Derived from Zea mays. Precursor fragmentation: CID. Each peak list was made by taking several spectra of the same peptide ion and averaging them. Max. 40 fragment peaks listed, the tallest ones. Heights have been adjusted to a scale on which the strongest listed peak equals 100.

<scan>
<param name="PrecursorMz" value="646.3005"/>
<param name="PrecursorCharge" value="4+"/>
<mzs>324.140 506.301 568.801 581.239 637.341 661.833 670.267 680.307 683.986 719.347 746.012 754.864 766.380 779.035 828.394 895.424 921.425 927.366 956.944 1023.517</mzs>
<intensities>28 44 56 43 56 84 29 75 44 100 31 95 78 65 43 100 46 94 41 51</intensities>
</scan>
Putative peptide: SC[Carbamidomethyl]VWHAADFADGELKEEMFAIR, probability 0.99
Chemical formula: C114H168N30O35S2 | Residues whose order the peaks leave open: S1-C2, A7-D8, G12-E13, F19-R22
Fragment assignments: 324.140 [WH internal], 506.301 [y4+], 568.801 [y9++], 637.341 [y5+], 661.833 [y11++], 670.267 [b5+], 683.986 [y18+++], 719.347 [y12++], 746.012 [y19+++], 754.864 [y13++], 766.380 [y6+], 779.035 [y20+++], 828.394 [y14++], 895.424 [y7+], 921.425 [y16++], 927.366 [b8+], 956.944 [y17++], 1023.517 [y8+]